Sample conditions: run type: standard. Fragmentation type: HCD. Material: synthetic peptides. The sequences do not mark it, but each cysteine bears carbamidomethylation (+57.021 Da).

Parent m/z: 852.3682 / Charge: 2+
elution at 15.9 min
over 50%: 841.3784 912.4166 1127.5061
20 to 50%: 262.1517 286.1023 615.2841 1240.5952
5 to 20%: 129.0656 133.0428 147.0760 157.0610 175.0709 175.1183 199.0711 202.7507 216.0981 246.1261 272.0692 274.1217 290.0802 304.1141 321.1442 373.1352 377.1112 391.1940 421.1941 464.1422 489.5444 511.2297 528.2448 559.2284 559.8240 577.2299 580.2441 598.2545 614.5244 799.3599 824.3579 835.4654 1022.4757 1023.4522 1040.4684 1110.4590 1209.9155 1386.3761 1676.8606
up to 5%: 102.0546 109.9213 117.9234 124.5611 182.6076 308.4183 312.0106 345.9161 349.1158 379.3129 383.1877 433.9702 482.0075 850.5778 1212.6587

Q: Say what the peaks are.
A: immonium E 102.0546; immonium C(cam) 133.0428; a2 147.0760; b2-H2O 157.0610; b2 175.0709; y1 175.1183; internal SQ 216.0981; internal CL-CO 246.1261; y2 262.1517; internal EC-H2O 272.0692; internal CL 274.1217; b3-H2O 286.1023; internal EC 290.0802; b3 304.1141; internal SEC 377.1112; y3 391.1940; y7^2+ 421.1941; b4 464.1422; y4-NH3 511.2297; y4 528.2448; b5 577.2299; y5-NH3 598.2545; y5 615.2841; y7-NH3 824.3579; y7 841.3784; y8 912.4166; y9-H2O 1022.4757; y9-NH3 1023.4522; y9 1040.4684; y10 1127.5061; y11 1240.5952

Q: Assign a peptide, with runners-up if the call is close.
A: SSECLSQAPESHESR
Confidence in the match: high

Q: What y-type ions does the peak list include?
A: y1, y2, y3, y4, y5, y7, y8, y9, y10 and y11.

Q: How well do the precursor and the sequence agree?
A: Referenced to the computed m/z of 852.3681, the error is +0.1 ppm.